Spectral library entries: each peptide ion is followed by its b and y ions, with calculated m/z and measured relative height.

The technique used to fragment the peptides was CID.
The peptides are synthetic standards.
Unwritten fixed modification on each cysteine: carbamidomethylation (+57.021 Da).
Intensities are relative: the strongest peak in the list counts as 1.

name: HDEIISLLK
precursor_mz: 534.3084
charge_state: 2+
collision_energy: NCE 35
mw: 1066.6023
data:
  - [253.093, 0.51, "b2"]
  - [260.197, 0.18, "y2"]
  - [304.656, 0.01, "b5++"]
  - [348.172, 0.03, "b6++"]
  - [373.281, 0.05, "y3"]
  - [382.136, 0.15, "b3"]
  - [404.714, 0.01, "b7++"]
  - [460.313, 0.24, "y4"]
  - [461.256, 0.06, "b8++"]
  - [495.220, 0.26, "b4"]
  - [573.397, 0.24, "y5"]
  - [608.304, 0.21, "b5"]
  - [686.481, 0.29, "y6"]
  - [695.336, 0.22, "b6"]
  - [808.420, 0.50, "b7"]
  - [815.524, 0.92, "y7"]
  - [921.504, 0.46, "b8"]
  - [930.551, 1.00, "y8"]

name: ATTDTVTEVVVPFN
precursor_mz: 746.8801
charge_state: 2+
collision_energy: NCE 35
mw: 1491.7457
data:
  - [280.129, 0.02, "y2"]
  - [377.182, 0.68, "y3"]
  - [476.250, 0.28, "y4"]
  - [575.319, 0.10, "y5"]
  - [589.283, 0.06, "b6"]
  - [674.387, 0.24, "y6"]
  - [690.330, 0.03, "b7"]
  - [803.430, 0.03, "y7"]
  - [819.373, 0.19, "b8"]
  - [904.477, 0.10, "y8"]
  - [918.441, 0.08, "b9"]
  - [1017.510, 0.34, "b10"]
  - [1116.578, 1.00, "b11"]
  - [1360.699, 0.02, "b13"]

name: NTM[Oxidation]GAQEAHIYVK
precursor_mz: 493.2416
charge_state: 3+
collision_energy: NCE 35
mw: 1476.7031
data:
  - [216.098, 0.11, "b2"]
  - [330.197, 0.07, "y5++"]
  - [363.133, 0.04, "b3"]
  - [365.716, 0.36, "y6++"]
  - [409.245, 0.07, "y3"]
  - [430.237, 0.14, "y7++"]
  - [522.329, 0.07, "y4"]
  - [529.785, 0.07, "y9++"]
  - [558.296, 0.79, "y10++"]
  - [619.250, 0.14, "b6"]
  - [631.814, 1.00, "y11++"]
  - [659.388, 0.11, "y5"]
  - [666.306, 0.11, "b12++"]
  - [682.337, 0.18, "y12++"]
  - [730.425, 0.11, "y6"]

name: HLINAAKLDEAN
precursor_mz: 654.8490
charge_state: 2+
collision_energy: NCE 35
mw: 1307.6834
data:
  - [204.098, 0.01, "y2"]
  - [251.150, 0.50, "b2"]
  - [333.140, 0.02, "y3"]
  - [345.177, 0.01, "y6++"]
  - [364.234, 0.12, "b3"]
  - [431.269, 0.02, "b8++"]
  - [448.167, 0.01, "y4"]
  - [478.277, 0.10, "b4"]
  - [488.782, 0.23, "b9++"]
  - [549.314, 0.21, "b5"]
  - [553.304, 0.05, "b10++"]
  - [561.251, 0.08, "y5"]
  - [588.822, 0.71, "b11++"]
  - [620.352, 0.52, "b6"]
  - [689.346, 0.13, "y6"]
  - [748.446, 0.13, "b7"]
  - [760.384, 0.16, "y7"]
  - [831.421, 0.09, "y8"]
  - [861.531, 0.09, "b8"]
  - [945.464, 0.47, "y9"]
  - [976.557, 0.17, "b9"]
  - [1058.548, 1.00, "y10"]
  - [1105.600, 0.07, "b10"]
  - [1171.632, 0.11, "y11"]
  - [1176.637, 0.10, "b11"]

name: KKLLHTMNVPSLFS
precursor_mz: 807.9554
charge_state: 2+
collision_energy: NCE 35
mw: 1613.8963
data:
  - [483.365, 0.03, "b4"]
  - [533.315, 0.01, "b9++"]
  - [550.287, 0.29, "y5"]
  - [581.842, 0.02, "b10++"]
  - [620.424, 0.07, "b5"]
  - [625.358, 0.03, "b11++"]
  - [649.356, 0.04, "y6"]
  - [681.900, 0.42, "b12++"]
  - [721.472, 0.03, "b6"]
  - [743.908, 0.04, "y13++"]
  - [755.434, 1.00, "b13++"]
  - [763.398, 0.02, "y7"]
  - [852.512, 0.05, "b7"]
  - [894.439, 0.01, "y8"]
  - [966.555, 0.04, "b8"]
  - [995.487, 0.03, "y9"]
  - [1065.624, 0.56, "b9"]
  - [1132.546, 0.06, "y10"]
  - [1162.677, 0.01, "b10"]
  - [1245.630, 0.02, "y11"]
  - [1249.708, 0.01, "b11"]
  - [1358.714, 0.02, "y12"]
  - [1362.793, 0.03, "b12"]

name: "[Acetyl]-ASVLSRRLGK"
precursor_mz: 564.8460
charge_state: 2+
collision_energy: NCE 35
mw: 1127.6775
data:
  - [201.087, 0.09, "b2"]
  - [204.134, 0.03, "y2"]
  - [300.155, 0.46, "b3"]
  - [315.214, 0.02, "y5++"]
  - [317.218, 0.06, "y3"]
  - [328.690, 0.02, "b6++"]
  - [358.730, 0.32, "y6++"]
  - [406.741, 0.50, "b7++"]
  - [413.239, 0.24, "b4"]
  - [415.272, 0.06, "y7++"]
  - [463.283, 0.13, "b8++"]
  - [464.806, 0.05, "y8++"]
  - [473.319, 0.13, "y4"]
  - [491.793, 1.00, "b9++"]
  - [500.271, 0.24, "b5"]
  - [508.322, 0.07, "y9++"]
  - [629.421, 0.02, "y5"]
  - [656.373, 0.18, "b6"]
  - [716.453, 0.92, "y6"]
  - [812.474, 0.44, "b7"]
  - [829.537, 0.08, "y7"]
  - [928.605, 0.01, "y8"]
  - [982.579, 0.13, "b9"]

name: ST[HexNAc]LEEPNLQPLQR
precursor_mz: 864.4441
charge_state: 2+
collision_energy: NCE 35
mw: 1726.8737
data:
  - [513.314, 0.26, "y4"]
  - [641.373, 0.06, "y5"]
  - [668.865, 0.02, "y11++"]
  - [754.457, 0.06, "y6"]
  - [763.336, 1.00, "b5"]
  - [965.553, 0.19, "y8"]
  - [1094.595, 0.05, "y9"]
  - [1223.638, 0.02, "y10"]

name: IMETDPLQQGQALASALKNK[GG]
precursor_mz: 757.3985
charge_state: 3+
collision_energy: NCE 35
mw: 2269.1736
data:
  - [245.132, 0.05, "b2"]
  - [261.156, 0.03, "y1"]
  - [374.174, 0.05, "b3"]
  - [375.199, 0.01, "y2"]
  - [423.246, 0.01, "y7++"]
  - [475.222, 0.03, "b4"]
  - [479.788, 0.01, "y8++"]
  - [503.294, 0.06, "y3"]
  - [515.306, 0.02, "y9++"]
  - [579.336, 0.01, "y10++"]
  - [590.249, 0.16, "b5"]
  - [607.846, 0.04, "y11++"]
  - [616.378, 0.09, "y4"]
  - [671.875, 0.07, "y12++"]
  - [687.415, 0.07, "y5"]
  - [735.905, 0.07, "y13++"]
  - [774.447, 0.14, "y6"]
  - [800.386, 0.03, "b7"]
  - [840.973, 0.42, "y15++"]
  - [845.484, 0.13, "y7"]
  - [898.487, 0.21, "y16++"]
  - [928.444, 0.04, "b8"]
  - [948.498, 0.20, "b18++"]
  - [958.568, 0.04, "y8"]
  - [1005.520, 0.10, "b19++"]
  - [1013.532, 1.00, "y18++"]
  - [1029.605, 0.04, "y9"]
  - [1056.503, 0.02, "b9"]
  - [1079.052, 0.15, "y19++"]
  - [1214.685, 0.01, "y11"]
  - [1312.620, 0.03, "b12"]